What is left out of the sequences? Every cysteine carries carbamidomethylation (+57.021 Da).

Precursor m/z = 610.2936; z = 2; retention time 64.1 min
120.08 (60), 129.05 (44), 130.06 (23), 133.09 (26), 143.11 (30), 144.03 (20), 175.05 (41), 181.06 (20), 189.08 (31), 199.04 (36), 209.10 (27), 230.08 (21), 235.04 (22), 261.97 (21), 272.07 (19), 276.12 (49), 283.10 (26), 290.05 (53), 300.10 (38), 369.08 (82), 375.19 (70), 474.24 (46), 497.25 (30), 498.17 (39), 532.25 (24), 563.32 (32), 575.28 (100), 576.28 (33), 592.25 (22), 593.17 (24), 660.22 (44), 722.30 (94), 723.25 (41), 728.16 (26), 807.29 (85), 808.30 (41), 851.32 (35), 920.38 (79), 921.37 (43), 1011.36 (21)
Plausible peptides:
#1 [Gln->pyro-Glu]-QPCEFTVVTR | high
Precursor error: +1.9 ppm; Intensity explained: 50%; Backbone bonds with an ion: 8 of 9; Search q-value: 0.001; Protein match: Calponin-homology (CH) domain-containing protein (A0A913WYH0); Protein positions: 1945-1954; Protein's organism: Exaiptasia diaphana; Measured neutral mass: 1218.573 Da
Peaks accounted for:
175.05: y1
276.12: y2
375.19: y3
474.24: y4
575.28: y5
722.30: y6
851.32: y7
1011.36: y8
209.10: b2
369.08: b3
498.17: b4
497.25: y8-H2O++
728.16: b6-H2O
181.06: a2
120.08: imm F
576.28: y5 M+1
723.25: y6 M+1

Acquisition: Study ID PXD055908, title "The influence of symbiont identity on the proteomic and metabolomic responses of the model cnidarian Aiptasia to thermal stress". The biological source of the sample is Exaiptasia diaphana. Sample conditions: material: host tissue fraction (symbionts removed). The proteins underwent trypsin digestion. Precursors were fragmented using HCD; instrument: Orbitrap Fusion Lumos. Fragment tolerance: 0.5 m/z.